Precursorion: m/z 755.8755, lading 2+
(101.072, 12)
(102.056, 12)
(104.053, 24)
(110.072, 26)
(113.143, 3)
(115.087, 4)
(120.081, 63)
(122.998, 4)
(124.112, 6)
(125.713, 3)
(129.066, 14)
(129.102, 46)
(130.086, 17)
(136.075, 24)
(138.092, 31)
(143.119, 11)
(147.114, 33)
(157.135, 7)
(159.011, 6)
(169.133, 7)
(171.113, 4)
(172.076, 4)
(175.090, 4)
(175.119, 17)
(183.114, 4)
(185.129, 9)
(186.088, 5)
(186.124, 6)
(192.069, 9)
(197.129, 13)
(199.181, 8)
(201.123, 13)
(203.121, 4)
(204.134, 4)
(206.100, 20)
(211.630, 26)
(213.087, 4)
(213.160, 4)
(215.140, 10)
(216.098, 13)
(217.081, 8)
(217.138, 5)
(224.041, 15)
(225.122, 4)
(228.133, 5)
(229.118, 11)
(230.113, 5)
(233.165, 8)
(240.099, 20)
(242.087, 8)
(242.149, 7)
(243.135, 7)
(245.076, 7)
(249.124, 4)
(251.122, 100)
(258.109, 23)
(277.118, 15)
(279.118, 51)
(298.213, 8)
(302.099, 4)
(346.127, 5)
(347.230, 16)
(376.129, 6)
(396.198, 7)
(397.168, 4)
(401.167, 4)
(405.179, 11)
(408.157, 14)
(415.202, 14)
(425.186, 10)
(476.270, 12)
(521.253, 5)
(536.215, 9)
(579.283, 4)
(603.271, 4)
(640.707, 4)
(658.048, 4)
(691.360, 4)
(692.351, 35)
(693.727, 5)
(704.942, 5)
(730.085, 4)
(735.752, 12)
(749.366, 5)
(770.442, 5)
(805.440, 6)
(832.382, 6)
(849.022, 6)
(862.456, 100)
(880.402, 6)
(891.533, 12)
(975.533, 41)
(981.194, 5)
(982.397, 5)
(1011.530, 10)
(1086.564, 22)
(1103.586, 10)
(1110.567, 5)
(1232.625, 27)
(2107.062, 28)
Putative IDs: {"MFEQLGITDESLK": "99%"}
Chemical formula: C66H107N15O23S
Error: -1.4 ppm
Fragment ions:
- 101.072: immonium Q
- 102.056: immonium E
- 104.053: immonium M
- 120.081: immonium F
- 129.102: y1-H2O
- 130.086: y1-NH3
- 143.119: LG-CO internal
- 147.114: y1
- 171.113: LG internal
- 183.114: SL-H2O internal
- 197.129: IT-H2O internal
- 201.123: SL internal
- 215.140: IT internal
- 217.081: TD internal
- 230.113: EQ-CO internal
- 240.099: EQ-H2O internal
- 242.149: QL internal
- 245.076: DE internal
- 249.124: FE-CO internal
- 251.122: a2
- 258.109: EQ internal
- 277.118: FE internal
- 279.118: b2
- 346.127: TDE internal
- 347.230: y3
- 405.179: FEQ internal
- 408.157: b3
- 476.270: y4
- 536.215: b4
- 692.351: y6
- 805.440: y7
- 862.456: y8
- 975.533: y9
- 1086.564: y10-NH3
- 1103.586: y10
- 1232.625: y11

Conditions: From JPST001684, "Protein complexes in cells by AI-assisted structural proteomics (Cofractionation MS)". The sample derives from Bacillus subtilis subsp. subtilis str. 168. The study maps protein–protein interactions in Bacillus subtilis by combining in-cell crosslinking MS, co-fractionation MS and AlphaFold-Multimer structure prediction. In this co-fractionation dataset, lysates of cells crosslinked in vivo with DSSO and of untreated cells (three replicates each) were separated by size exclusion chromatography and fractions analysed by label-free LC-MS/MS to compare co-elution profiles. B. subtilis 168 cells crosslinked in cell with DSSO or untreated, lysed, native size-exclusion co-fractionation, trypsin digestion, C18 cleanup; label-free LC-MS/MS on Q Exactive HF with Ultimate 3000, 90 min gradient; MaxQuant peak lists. Conditions of this sample: strain: 168. Digestion protease: trypsin.